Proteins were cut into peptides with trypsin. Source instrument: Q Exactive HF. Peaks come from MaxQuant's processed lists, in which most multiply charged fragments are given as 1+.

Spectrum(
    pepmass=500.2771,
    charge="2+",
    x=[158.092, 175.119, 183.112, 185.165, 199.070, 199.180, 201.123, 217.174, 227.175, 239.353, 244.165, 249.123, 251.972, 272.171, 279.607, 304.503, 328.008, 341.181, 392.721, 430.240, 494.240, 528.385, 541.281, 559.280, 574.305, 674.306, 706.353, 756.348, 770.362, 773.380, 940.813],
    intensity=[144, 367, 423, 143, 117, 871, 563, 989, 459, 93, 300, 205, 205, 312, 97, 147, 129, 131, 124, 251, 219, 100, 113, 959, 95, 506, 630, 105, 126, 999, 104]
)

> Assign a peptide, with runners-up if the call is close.
LLVDSNNPK
Estimated probability: 99%

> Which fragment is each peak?
244.165 (y2), 559.280 (y5), 674.306 (y6), 773.380 (y7), 227.175 (b2), 341.181 (y3-NH3), 756.348 (y7-NH3), 199.180 (a2)

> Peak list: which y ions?
y2, y5, y6 and y7.